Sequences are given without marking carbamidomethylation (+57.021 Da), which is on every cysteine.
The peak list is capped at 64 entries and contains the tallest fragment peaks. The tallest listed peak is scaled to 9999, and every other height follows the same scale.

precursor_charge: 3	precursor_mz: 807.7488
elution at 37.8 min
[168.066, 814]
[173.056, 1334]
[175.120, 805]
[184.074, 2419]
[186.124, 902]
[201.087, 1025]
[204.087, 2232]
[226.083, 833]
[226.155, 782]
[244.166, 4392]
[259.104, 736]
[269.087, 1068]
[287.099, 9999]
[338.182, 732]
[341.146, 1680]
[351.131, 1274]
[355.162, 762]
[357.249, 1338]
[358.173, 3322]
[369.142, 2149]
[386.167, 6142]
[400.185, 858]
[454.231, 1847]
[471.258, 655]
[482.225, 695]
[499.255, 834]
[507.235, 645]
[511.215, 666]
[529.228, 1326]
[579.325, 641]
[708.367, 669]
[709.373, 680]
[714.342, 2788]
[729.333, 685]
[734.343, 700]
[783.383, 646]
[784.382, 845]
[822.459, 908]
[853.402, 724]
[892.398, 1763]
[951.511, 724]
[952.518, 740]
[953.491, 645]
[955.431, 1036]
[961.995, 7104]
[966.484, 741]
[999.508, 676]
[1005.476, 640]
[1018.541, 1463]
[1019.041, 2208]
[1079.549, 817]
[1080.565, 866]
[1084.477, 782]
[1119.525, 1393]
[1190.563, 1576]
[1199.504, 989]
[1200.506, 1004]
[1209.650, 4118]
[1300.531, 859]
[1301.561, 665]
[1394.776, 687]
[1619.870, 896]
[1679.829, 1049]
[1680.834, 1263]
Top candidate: DGNVIPTNSEGKPIDENGQVLPK - probable
PTMs: none | Error: +2.6 ppm | Backbone bonds with an ion: 9 of 22 | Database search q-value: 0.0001
Fragment ions:
| m/z | ion |
|---|---|
| 173.056 | b2 |
| 186.124 | int GK |
| 226.155 | y2-H2O |
| 244.166 | y2 |
| 259.104 | a3 |
| 269.087 | b3-H2O |
| 287.099 | b3 |
| 357.249 | y3 |
| 358.173 | a4 |
| 369.142 | b4-NH3 |
| 386.167 | b4 |
| 400.185 | int PTNS |
| 471.258 | a5 |
| 482.225 | b5-NH3 |
| 499.255 | b5 |
| 529.228 | int PTNSE |
| 961.995 | y18²⁺ |
| 999.508 | y9 |
| 1018.541 | y19²⁺ |
| 1019.041 | y19²⁺ isotope |
| 1209.650 | y11 |
| 1394.776 | y13 |

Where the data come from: The enzyme used for digestion was trypsin. The fragmentation method was HCD.